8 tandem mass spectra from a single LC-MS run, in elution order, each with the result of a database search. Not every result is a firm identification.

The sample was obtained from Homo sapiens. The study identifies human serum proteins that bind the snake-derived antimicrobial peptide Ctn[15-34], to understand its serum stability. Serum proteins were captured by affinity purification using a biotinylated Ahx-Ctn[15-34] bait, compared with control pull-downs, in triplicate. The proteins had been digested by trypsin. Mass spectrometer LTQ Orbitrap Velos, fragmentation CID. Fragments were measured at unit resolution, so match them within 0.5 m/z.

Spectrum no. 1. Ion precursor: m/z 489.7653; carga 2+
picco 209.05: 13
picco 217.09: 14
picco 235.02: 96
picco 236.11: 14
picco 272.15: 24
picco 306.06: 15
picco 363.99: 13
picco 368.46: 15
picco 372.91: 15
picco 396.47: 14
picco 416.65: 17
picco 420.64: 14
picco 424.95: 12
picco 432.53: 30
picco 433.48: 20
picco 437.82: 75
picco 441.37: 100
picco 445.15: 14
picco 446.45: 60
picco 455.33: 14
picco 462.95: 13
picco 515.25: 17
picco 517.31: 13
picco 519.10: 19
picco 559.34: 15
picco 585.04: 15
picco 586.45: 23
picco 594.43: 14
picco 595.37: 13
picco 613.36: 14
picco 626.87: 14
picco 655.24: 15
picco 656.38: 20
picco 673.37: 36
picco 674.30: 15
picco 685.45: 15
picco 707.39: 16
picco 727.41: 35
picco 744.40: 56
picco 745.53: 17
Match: PHASASRPR (0.99)
Modifications: none
Elemental formula: C40H67N17O12
Error: +0.5 ppm
From protein: Apolipoprotein L1 (APOL1, O14791)
What each peak is: y(2) +PR at 272.15, y(4) +SR at 515.25, y(5) +A at 586.45, y(6) +S at 673.37, y(7) +A at 744.40, y(7)++ at 372.91, y(8)++ +H at 441.37, b(2) +PH at 235.02, b(3) +A at 306.06, b(7) at 707.39, y(7)-NH3 at 727.41, b(2)-H2O at 217.09, y(6) isotope at 674.30, y(7) isotope at 745.53

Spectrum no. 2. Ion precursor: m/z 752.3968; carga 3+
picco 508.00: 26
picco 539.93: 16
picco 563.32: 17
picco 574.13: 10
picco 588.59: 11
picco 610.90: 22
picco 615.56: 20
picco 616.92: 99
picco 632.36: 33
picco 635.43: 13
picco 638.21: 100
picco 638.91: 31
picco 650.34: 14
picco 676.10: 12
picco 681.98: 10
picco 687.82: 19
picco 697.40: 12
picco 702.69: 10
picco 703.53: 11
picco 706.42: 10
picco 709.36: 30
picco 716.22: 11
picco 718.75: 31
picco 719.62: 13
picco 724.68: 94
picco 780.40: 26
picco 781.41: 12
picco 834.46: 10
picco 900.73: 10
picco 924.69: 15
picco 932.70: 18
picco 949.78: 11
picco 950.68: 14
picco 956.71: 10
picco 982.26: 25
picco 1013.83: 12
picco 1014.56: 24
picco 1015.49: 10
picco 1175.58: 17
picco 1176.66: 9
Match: LLDHRVPQTDM[+15.9949]TFRHVGSK isolated at M+2 (0.40)
What each peak is: y(9)++ at 539.93, y(16)++ at 956.71, y(16)+++ at 638.21, b(5) at 635.43, b(10) at 1175.58, b(15)++ at 932.70, b(16)++ +V at 982.26, y(11)-H2O++ at 638.91, b(10) isotope at 1176.66

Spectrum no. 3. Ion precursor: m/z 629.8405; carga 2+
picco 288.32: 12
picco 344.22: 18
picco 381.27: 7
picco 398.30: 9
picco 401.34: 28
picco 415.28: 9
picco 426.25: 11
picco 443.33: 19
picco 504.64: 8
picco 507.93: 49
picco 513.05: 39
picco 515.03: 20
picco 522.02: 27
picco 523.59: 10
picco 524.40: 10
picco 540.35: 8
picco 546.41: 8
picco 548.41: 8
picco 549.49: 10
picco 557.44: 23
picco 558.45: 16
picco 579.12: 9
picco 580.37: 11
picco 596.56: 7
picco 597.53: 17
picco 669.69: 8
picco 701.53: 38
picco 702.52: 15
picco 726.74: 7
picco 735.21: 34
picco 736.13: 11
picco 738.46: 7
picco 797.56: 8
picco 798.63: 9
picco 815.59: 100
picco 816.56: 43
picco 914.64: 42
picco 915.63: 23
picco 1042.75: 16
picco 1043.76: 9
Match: TNQVN[+0.9840]SGGVLLR (0.85)
Modifications: deamidation on N5
Elemental formula: C52H91N17O19
Error: -1.0 ppm
From protein: Complement C1q subcomponent subunit C (C1QC, P02747)
What each peak is: y(2) +LR at 288.32, y(3) +L at 401.34, y(5) +GV at 557.44, y(7) +SG at 701.53, y(8) +N[+0.9840] at 816.56, y(9) +V at 915.63, b(3) +TNQ at 344.22, b(4) +V at 443.33, y(6)-H2O at 596.56, b(4)-NH3 at 426.25, b(5)-H2O at 540.35, a(4) at 415.28, y(7) isotope at 702.52

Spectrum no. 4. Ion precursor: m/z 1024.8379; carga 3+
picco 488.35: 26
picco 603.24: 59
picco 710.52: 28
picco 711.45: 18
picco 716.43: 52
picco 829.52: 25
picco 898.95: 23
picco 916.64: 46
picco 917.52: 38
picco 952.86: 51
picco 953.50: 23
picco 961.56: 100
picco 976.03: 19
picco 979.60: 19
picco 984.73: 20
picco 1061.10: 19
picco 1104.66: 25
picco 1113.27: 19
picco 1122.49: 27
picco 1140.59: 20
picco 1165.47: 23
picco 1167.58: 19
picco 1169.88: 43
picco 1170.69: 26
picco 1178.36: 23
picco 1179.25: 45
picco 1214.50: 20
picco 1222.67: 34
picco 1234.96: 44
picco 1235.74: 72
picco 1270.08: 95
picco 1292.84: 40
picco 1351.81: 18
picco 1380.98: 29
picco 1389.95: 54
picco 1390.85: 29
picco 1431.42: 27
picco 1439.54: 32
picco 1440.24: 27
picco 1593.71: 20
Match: GHVLFRPTVSQQQSCPTCSTSLLNGHFK (0.30) / LTC[+57.0215]LVTDLTTYDSVTISWTREENGAVK (0.10)
The fragments do not clearly separate these candidates.
What each peak is, taking the likeliest candidate: y(4) at 488.35, y(26)++ at 1439.54, b(6) at 710.52, b(11) at 1222.67, a(9) at 979.60, b(26)++ or y(25)++ at 1389.95

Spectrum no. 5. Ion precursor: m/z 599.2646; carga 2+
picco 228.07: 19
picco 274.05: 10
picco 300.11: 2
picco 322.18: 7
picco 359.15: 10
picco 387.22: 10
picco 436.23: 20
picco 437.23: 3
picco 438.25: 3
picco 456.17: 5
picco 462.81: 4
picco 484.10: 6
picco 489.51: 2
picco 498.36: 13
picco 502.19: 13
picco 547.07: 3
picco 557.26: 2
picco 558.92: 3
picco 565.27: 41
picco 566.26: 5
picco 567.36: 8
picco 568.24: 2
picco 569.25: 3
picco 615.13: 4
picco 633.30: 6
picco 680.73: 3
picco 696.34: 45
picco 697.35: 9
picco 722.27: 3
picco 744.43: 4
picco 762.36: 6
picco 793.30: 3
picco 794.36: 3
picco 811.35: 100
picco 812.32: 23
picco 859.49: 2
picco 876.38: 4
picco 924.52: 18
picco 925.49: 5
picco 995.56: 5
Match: SS[+27.9949]ALDMENFR (0.30) / S[+27.9949]SALDMENFR (0.30) / [+27.9949]-SSALDMENFR (0.30)
The fragments leave the site open.
From protein: Inter-alpha-trypsin inhibitor heavy chain H2 (ITIH2, P19823)
What each peak is, taking the likeliest candidate: y(2) +FR at 322.18, y(3) +N at 436.23, y(4) +E at 565.27, y(5) +M at 696.34, y(6) +D at 811.35, y(7) +L at 924.52, y(7)++ at 462.81, y(8) +A at 995.56, y(8)++ at 498.36, b(3) +SS[+27.9949]A at 274.05, b(4) +L at 387.22, b(5) +D at 502.19, b(6) +M at 633.30, b(7) +E at 762.36, b(8) +N at 876.38, y(6)-H2O at 793.30, b(7)-H2O at 744.43, b(8)-NH3 at 859.49, a(4) at 359.15, y(3) isotope at 437.23, y(4) isotope at 566.26, y(5) isotope at 697.35, y(6) isotope at 812.32, y(7) isotope at 925.49

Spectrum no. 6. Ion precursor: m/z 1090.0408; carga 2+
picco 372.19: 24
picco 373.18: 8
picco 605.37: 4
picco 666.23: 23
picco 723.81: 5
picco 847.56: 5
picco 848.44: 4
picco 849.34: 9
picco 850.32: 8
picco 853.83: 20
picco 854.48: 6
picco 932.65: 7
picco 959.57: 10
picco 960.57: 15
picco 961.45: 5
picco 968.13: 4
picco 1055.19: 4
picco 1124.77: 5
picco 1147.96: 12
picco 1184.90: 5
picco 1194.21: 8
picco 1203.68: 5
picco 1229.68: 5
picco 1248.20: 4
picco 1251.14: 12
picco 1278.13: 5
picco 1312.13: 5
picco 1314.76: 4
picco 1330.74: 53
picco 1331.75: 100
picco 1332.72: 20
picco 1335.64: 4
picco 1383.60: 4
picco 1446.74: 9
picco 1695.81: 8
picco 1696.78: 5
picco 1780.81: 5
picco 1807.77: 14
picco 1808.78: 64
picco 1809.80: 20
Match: SSALDMEN[+0.9840]FRTEVNVLPGAK (0.55)
What each peak is: y(4) at 372.19, y(12) at 1330.74, y(12)++ at 666.23, y(15)++ +MEN[+0.9840] at 853.83, b(6) at 605.37, b(8) +EN[+0.9840] at 849.34, b(16) at 1807.77, y(4) isotope at 373.18

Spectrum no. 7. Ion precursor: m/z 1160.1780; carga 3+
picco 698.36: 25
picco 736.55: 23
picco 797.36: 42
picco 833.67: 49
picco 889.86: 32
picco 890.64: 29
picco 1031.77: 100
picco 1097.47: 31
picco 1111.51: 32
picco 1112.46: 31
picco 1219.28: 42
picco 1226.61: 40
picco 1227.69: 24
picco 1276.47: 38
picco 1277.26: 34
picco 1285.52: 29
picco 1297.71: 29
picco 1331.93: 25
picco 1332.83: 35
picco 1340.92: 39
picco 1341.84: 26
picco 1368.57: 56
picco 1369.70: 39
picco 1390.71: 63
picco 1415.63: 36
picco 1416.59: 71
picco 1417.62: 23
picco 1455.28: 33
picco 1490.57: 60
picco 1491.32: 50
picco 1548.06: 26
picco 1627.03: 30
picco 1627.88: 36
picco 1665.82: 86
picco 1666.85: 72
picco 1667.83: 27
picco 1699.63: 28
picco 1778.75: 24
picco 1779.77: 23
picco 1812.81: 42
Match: no peptide assigned

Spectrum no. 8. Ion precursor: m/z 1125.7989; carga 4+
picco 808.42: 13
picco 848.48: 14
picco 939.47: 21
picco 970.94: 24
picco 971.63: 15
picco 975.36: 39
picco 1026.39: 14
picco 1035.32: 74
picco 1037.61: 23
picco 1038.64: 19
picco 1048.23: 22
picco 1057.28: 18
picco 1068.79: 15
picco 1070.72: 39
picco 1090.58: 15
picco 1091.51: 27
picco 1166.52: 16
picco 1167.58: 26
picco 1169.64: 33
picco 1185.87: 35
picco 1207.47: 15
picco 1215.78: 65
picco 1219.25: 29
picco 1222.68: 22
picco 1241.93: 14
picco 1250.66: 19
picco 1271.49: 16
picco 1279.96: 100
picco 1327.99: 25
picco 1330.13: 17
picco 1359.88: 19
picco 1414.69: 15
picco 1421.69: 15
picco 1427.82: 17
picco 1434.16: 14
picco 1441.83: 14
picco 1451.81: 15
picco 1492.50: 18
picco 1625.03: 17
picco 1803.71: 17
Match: NYRIDTINLFPATLFDAYMVAQNPGEWMLSC[+57.0215]Q[+0.9840]NLNHLK isolated at M+1 (0.25) / NYRIDTIN[+0.9840]LFPATLFDAYMVAQNPGEWMLSC[+57.0215]QNLNHLK isolated at M+1 (0.20)
What each peak is, taking the likeliest candidate: y(16)++ at 971.63, y(17)++ +Q at 1035.32, y(20)++ +MVA at 1185.87, y(24)++ at 1434.16, b(10) at 1250.66, b(21)++ at 1215.78, b(37)+++ at 1451.81, a(7) at 848.48, a(10) at 1222.68, b(22)++ or y(33)+++ at 1279.96